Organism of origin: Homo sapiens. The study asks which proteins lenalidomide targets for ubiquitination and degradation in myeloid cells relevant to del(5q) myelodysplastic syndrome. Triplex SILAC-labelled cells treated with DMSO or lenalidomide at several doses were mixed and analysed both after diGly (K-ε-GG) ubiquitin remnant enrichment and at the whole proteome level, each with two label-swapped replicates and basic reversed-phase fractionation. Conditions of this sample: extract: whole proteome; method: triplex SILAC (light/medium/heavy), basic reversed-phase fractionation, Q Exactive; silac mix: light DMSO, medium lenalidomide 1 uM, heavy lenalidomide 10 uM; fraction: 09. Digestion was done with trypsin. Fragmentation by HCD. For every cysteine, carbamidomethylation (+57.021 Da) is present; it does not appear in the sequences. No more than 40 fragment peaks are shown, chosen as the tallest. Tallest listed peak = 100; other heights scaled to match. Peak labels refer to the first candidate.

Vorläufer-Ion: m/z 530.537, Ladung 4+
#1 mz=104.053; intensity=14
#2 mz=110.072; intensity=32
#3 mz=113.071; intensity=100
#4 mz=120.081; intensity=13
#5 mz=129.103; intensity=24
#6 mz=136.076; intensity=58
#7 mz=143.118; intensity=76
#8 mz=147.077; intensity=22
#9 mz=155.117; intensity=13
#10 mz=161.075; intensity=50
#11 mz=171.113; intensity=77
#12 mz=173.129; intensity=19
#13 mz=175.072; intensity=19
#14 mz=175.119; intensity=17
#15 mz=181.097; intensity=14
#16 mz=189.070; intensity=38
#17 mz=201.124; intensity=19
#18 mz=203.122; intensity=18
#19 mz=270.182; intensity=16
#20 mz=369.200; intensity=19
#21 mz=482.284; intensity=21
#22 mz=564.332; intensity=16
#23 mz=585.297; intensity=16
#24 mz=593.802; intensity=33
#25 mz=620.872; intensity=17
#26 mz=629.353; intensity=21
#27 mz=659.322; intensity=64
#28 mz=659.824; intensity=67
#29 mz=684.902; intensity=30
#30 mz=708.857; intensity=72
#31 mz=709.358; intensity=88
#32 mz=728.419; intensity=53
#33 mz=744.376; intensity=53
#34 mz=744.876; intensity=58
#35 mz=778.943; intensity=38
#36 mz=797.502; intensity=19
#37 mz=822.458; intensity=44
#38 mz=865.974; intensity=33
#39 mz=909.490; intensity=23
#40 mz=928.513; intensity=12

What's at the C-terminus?
K, lysine.

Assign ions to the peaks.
{"y7": 797.502, "y10 2+": 564.332, "y11 2+": 620.872, "y13 2+": 684.902, "y14 2+": 728.419, "y15 2+": 778.943, "y16 2+": 822.458, "y17 2+": 865.974, "y18 2+": 909.490, "b2": 189.070, "y1-H2O": 129.103, "a2": 161.075, "Imm-M": 104.053}

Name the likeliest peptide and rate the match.
GMLSSSTSGAISDKGVLRPQK
Posterior probability: 0.99
Likely interfering peptide: VAVMEEGNKFLGHR, charge 3, m/z 529.61; its peaks: b2 171.113, y1 175.119, b3 270.182, y3 369.200, y4 482.284, y5 629.353, y8 928.513